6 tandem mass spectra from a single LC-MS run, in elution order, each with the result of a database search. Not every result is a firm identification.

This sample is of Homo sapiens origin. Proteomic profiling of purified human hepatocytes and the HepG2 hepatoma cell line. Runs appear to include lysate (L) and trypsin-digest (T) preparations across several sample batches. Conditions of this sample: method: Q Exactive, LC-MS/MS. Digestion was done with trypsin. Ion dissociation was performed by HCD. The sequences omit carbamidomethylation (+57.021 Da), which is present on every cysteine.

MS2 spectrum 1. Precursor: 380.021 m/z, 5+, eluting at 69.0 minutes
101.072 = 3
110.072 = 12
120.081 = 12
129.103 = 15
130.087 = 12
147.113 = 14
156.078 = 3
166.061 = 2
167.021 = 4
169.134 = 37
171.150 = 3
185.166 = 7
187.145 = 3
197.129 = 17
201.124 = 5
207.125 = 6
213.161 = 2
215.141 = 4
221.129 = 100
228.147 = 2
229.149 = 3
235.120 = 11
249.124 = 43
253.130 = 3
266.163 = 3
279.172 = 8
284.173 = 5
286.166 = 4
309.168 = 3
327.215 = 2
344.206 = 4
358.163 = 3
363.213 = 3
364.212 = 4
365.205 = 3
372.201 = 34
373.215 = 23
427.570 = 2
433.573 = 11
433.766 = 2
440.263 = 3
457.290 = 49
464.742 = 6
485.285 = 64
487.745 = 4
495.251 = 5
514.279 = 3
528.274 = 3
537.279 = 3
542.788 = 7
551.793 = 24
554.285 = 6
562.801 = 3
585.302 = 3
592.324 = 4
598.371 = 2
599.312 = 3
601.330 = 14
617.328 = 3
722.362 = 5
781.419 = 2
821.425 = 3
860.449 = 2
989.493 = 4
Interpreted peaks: {"y1": 147.113, "y2": 284.173, "y6++": 373.215, "y7": 860.449, "y8": 989.493, "y8++": 495.251, "y9++": 551.793, "y10++": 601.330, "y11+++": 433.573, "b3": 372.201, "b4": 485.285, "b5": 598.371, "y1-H2O": 129.103, "y1-NH3": 130.087, "y2-H2O": 266.163, "y3-H2O": 363.213, "y9-H2O++": 542.788, "y10-H2O++": 592.324, "a3": 344.206, "a4": 457.290, "IED internal": 358.163, "ARH internal": 365.205, "PVIED internal": 554.285, "immonium H": 110.072}
Shortlist:
1. RTNIIPVIEDARHPHK [99%]
Modifications: none; Formula: C83H138N28O23; Explained intensity: 49%; Measured neutral mass: 1895.069 Da; Residues whose order the peaks leave open: R1-N3, A11-P14

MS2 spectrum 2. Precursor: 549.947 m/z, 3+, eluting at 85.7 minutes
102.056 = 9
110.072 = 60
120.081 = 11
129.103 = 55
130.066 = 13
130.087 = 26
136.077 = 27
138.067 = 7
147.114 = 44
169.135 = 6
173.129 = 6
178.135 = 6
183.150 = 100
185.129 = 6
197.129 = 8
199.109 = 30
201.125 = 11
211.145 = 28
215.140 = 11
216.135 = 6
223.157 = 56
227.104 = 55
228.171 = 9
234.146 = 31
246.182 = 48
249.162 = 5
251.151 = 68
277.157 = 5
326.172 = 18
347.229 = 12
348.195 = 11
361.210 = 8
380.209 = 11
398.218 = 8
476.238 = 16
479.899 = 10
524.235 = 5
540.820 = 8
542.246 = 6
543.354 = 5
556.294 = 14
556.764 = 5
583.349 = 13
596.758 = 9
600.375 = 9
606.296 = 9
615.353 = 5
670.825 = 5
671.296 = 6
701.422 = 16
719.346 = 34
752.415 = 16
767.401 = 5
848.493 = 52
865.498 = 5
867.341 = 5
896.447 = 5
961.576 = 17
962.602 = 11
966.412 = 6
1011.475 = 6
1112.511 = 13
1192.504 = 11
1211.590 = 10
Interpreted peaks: {"y1": 147.114, "y2": 246.182, "y3": 361.210, "y4": 476.238, "y6": 767.401, "y7": 896.447, "y8": 1011.475, "y9": 1112.511, "y9++": 556.764, "y10": 1211.590, "y10++": 606.296, "y11++": 670.825, "y12++": 719.346, "y12+++": 479.899, "b2": 211.145, "y1-H2O": 129.103, "y1-NH3": 130.087, "y2-H2O": 228.171, "a2": 183.150, "PEV internal": 326.172, "PEVTD internal": 542.246, "PEVTDE internal": 671.296, "immonium E": 102.056, "immonium Y": 136.077}
Shortlist:
1. PLPEVTDEYKN[Deamidated]DVK [99%]
Modifications: deamidation on N11; Formula: C73H114N16O27; Explained intensity: 44%; Measured neutral mass: 1646.819 Da; Residues whose order the peaks leave open: P1-L2, Y9-K10
Probable second peptide in the scan: HLFTGPVLSK, charge 2, m/z 549.82; its peaks: y2 234.146, b2 251.151, y3 347.229, b3 398.218, y5 543.354, b5 556.294, y6 600.375, y7 701.422, b7 752.415, y8 848.493, b8 865.498, y9 961.576

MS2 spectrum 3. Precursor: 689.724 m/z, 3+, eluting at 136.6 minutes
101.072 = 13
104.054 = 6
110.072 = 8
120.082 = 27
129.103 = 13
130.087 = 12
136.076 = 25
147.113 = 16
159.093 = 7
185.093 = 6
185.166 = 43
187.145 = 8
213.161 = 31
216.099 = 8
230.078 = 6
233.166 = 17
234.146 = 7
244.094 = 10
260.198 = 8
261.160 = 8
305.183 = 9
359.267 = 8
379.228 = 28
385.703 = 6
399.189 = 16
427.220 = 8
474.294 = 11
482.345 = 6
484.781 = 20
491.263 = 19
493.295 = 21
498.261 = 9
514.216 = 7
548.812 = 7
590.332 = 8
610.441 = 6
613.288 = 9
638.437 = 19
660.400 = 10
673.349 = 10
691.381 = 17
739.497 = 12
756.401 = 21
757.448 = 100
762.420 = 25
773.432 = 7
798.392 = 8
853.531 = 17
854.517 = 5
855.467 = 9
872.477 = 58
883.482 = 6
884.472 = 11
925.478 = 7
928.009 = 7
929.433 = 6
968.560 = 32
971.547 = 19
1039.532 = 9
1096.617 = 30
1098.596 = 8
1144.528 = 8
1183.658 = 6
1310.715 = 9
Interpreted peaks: {"y1": 147.113, "y2": 260.198, "y3": 359.267, "y4": 474.294, "y6": 660.400, "y7": 757.448, "y7++": 379.228, "y8": 872.477, "y9": 971.547, "y17++": 928.009, "b2": 213.161, "b4": 482.345, "b6": 638.437, "b8": 853.531, "b9": 968.560, "b9++": 484.781, "b10": 1096.617, "b10++": 548.812, "b12": 1310.715, "y1-H2O": 129.103, "y1-NH3": 130.087, "b4-NH3++": 233.166, "a2": 185.166, "a6": 610.441, "PS internal": 185.093, "TN internal": 216.099, "ND internal": 230.078, "DQ internal": 244.094, "VDPS internal": 399.189, "PSVDV internal": 498.261, "immonium Q": 101.072}
Shortlist:
1. IVLRGVTNDQVDPSVDVLK [99%]
Modifications: none; Formula: C90H155N25O30; Explained intensity: 63%; Measured neutral mass: 2066.150 Da; Residues whose order the peaks leave open: I1-V2, L3-R4, G5-V6, T7-N8, S14-V15

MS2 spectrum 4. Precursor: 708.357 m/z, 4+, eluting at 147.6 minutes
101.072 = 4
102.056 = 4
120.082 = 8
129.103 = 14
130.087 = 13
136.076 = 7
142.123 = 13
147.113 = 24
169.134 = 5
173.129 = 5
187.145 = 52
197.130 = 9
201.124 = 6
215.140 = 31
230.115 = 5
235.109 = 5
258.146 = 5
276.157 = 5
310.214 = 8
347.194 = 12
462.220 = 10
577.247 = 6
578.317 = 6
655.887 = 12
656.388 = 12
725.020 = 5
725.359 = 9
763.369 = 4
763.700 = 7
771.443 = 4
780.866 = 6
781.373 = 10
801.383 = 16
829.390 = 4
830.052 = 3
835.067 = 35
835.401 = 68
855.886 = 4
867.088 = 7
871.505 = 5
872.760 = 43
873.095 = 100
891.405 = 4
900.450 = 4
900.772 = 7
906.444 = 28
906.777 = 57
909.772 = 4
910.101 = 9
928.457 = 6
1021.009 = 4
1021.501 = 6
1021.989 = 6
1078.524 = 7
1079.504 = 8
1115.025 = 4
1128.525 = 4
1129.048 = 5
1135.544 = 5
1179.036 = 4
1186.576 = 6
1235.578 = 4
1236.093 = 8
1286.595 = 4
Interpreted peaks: {"y1": 147.113, "y2": 276.157, "y3": 347.194, "y4": 462.220, "y5": 577.247, "y13++": 780.866, "y18+++": 725.020, "y19+++": 763.369, "y20+++": 801.383, "y21+++": 835.067, "y22+++": 872.760, "y23+++": 906.444, "b2": 215.140, "b8": 900.450, "y1-H2O": 129.103, "y1-NH3": 130.087, "y2-H2O": 258.146, "y18-NH3++": 1078.524, "y19-H2O++": 1135.544, "b2-H2O": 197.130, "b3-H2O": 310.214, "a2": 187.145, "immonium Q": 101.072, "immonium E": 102.056, "y18+++ isotope": 725.359, "y19+++ isotope": 763.700, "y13++ isotope": 781.373, "y21+++ isotope": 835.401, "y22+++ isotope": 873.095, "y23+++ isotope": 906.777}
Shortlist:
1. ITITNDQNRLTPEEIERMVN[Deamidated]DAEK [98%]
Modifications: deamidation on N20; Formula: C117H196N34O45S; Explained intensity: 75%; Measured neutral mass: 2829.399 Da; Residues whose order the peaks leave open: Q7-N8, R9-T11, P12-V19

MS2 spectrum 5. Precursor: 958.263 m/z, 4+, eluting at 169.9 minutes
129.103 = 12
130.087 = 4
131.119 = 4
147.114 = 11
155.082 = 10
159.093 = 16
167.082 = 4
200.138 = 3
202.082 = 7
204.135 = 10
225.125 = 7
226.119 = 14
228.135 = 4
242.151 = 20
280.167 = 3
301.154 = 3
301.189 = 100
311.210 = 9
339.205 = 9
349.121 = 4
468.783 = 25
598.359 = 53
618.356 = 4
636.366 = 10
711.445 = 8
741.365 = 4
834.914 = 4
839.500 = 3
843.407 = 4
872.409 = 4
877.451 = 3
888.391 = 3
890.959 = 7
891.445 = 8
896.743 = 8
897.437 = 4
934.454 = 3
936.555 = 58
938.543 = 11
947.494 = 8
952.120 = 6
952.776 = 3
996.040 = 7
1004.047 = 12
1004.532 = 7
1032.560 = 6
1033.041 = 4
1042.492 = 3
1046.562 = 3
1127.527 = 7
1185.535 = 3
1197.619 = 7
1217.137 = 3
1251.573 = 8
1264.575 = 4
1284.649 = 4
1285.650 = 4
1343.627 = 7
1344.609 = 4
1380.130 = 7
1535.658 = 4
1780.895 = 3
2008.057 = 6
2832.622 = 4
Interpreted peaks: {"y1": 147.114, "y2": 204.135, "y3": 301.189, "y6": 598.359, "y7": 711.445, "y9": 839.500, "y10": 936.555, "y10++": 468.783, "y13": 1197.619, "y14": 1284.649, "b2": 242.151, "b14": 1780.895, "b14++": 890.959, "b15++": 947.494, "b16++": 1004.047, "b17++": 1032.560, "b21++": 1217.137, "y1-H2O": 129.103, "y1-NH3": 130.087, "b2-NH3": 225.125, "GP internal": 155.082, "SGG internal": 202.082, "PGA internal": 226.119, "PGAL internal": 339.205, "SGGM[Oxidation] internal": 349.121, "y14 isotope": 1285.650}
Shortlist:
1. LQMEQQQQLQQRQILLGPNTGLSGGM[Oxidation]PGALPSLPGK [90%]
Modifications: oxidation on M26; Formula: C164H277N49O52S2; Explained intensity: 67%; Measured neutral mass: 3829.023 Da; Residues whose order the peaks leave open: L1-Q2, M3-I14, P18-G21, G24-M26, G28-A29, P31-L33

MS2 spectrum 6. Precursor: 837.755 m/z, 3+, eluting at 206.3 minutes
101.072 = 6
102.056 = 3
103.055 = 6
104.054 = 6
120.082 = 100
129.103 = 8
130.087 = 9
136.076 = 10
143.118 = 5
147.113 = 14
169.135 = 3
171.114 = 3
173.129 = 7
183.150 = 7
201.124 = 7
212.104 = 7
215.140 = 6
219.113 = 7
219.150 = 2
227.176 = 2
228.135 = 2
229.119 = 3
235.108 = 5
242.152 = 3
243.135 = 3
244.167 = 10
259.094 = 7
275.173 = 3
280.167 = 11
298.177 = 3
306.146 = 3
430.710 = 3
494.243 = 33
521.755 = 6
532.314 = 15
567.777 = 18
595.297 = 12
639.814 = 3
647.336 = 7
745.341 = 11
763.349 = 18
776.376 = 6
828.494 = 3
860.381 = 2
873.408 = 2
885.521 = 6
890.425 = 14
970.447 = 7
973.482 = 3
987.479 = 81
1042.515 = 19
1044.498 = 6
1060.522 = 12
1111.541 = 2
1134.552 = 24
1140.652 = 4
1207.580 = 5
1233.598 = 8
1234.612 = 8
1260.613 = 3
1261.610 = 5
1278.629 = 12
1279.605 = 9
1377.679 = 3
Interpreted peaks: {"y1": 147.113, "y2": 275.173, "y5": 532.314, "y6": 647.336, "y7": 776.376, "y8": 890.425, "y9": 987.479, "y9++": 494.243, "y10": 1134.552, "y10++": 567.777, "y11": 1233.598, "b2": 171.114, "b3": 228.135, "b8": 763.349, "b10": 973.482, "b11": 1060.522, "b12": 1207.580, "b13": 1278.629, "b14": 1377.679, "y1-H2O": 129.103, "y1-NH3": 130.087, "y8-NH3": 873.408, "y9-NH3": 970.447, "b8-H2O": 745.341, "b11-H2O": 1042.515, "b13-H2O": 1260.613, "a2": 143.118, "TV-CO internal": 173.129, "TV internal": 201.124, "PN internal": 212.104, "FA internal": 219.113, "SF internal": 235.108, "LQ internal": 242.152, "TVP-H2O internal": 280.167, "TVP internal": 298.177, "SFA internal": 306.146, "immonium Q": 101.072, "immonium E": 102.056, "immonium M": 104.054, "immonium F": 120.082, "y11 isotope": 1234.612}
Shortlist:
1. GIGMGM[Oxidation]TVPISFAVFPNEDGSLQK [55%]
2. GIGM[Oxidation]GMTVPISFAVFPNEDGSLQK [45%]
Measured neutral mass: 2510.243 Da